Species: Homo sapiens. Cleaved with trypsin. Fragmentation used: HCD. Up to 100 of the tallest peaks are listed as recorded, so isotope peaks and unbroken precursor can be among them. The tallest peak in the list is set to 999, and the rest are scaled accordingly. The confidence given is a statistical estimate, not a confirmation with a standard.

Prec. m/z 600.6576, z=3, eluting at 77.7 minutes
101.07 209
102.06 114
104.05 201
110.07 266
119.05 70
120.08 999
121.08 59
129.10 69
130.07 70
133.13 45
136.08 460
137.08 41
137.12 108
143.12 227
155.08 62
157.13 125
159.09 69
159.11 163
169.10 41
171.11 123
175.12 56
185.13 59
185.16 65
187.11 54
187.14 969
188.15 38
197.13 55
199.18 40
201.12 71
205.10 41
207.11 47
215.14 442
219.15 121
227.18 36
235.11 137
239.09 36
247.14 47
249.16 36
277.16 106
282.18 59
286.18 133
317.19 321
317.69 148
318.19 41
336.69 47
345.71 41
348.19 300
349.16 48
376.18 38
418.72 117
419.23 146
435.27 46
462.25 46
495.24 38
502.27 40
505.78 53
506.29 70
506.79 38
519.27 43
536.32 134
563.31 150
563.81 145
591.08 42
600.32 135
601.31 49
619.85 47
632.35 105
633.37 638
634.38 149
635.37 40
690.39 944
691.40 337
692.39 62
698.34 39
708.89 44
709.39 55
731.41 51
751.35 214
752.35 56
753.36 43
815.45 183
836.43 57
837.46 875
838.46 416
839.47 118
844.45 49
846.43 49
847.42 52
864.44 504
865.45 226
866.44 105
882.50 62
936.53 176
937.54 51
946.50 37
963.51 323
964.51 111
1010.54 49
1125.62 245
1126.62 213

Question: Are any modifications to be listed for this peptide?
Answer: None to report.

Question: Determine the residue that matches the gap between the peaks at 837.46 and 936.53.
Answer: The match is valine (V): gap 99.07, residue mass 99.07.

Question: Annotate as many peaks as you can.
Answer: 104.05 -> imm(M) | 110.07 -> imm(H) | 120.08 -> imm(F) | 121.08 -> imm(F) 13C | 143.12 -> internal-LG-CO | 155.08 -> internal-GP | 171.11 -> internal-LG | 175.12 -> y1+ | 187.14 -> internal-TL-CO | 188.15 -> internal-TL-CO 13C | 197.13 -> internal-TL-H2O | 205.10 -> a2+ | 215.14 -> internal-TL | 219.15 -> internal-VF-CO | 247.14 -> internal-VF | 317.19 -> y5++ | 317.69 -> y5++ 13C | 318.19 -> y5++ 13C2 | 336.69 -> y6-H2O++ | 349.16 -> internal-PHN | 376.18 -> b7++ | 419.23 -> y7++ | 435.27 -> y3+ | 462.25 -> internal-PHNL | 519.27 -> internal-PHNLG | 536.32 -> y4+ | 632.35 -> internal-PHNLGI | 633.37 -> y5+ | 634.38 -> y5+ 13C | 690.39 -> y6+ | 691.40 -> y6+ 13C | 751.35 -> b7+ | 752.35 -> b7+ 13C | 837.46 -> y7+ | 838.46 -> y7+ 13C | 839.47 -> y7+ 13C2 | 846.43 -> b8-H2O+ | 847.42 -> b8-NH3+ | 864.44 -> b8+ | 936.53 -> y8+ | 937.54 -> y8+ 13C | 963.51 -> b9+ | 964.51 -> b9+ 13C

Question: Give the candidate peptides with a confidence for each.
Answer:
1. MTPHNLGIVFGPTLFR | 99%